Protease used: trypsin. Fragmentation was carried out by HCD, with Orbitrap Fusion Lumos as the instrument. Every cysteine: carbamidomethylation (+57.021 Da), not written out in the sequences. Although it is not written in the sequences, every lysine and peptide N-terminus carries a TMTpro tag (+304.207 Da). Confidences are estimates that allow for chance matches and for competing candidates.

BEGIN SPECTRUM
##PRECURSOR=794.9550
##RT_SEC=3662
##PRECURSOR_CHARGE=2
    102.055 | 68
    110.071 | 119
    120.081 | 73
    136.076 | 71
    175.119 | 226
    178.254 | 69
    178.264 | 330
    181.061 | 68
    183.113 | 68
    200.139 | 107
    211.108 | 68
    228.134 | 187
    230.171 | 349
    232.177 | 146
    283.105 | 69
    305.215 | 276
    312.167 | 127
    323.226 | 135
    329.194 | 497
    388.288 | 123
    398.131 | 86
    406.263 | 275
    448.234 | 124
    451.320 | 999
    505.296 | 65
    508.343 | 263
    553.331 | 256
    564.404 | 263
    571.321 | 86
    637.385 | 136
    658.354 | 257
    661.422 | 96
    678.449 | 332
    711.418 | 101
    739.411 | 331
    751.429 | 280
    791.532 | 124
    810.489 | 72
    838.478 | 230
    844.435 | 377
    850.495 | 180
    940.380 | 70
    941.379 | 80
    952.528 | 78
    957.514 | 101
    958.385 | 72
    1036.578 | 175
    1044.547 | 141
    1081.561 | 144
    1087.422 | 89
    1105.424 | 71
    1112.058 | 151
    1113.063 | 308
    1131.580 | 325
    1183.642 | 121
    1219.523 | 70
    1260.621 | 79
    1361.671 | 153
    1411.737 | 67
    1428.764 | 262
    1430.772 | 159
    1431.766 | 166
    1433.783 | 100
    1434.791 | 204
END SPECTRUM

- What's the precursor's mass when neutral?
  From (m/z − 1.00728) × 2 we get 1587.895 Da.

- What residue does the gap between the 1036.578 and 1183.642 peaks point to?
  The match is phenylalanine (F): gap 147.064, residue mass 147.068.

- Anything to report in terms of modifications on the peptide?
  Modifications to report: none.

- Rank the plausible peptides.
  TFWVNEGK
Match confidence: 0.99

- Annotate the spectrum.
  immonium E at 102.055, immonium F at 120.081, tag ion at 305.215, b1 at 406.263, y1 at 451.320, y2 at 508.343, b2 at 553.331, y3 at 637.385, a3 at 711.418, b3 at 739.411, y4 at 751.429, a4 at 810.489, b4 at 838.478, y5 at 850.495, b5 at 952.528, y6 at 1036.578, b6 at 1081.561, y7 at 1183.642

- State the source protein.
  Obscurin-like protein 1 (Obsl1, D3YYU8), residues 254 to 261.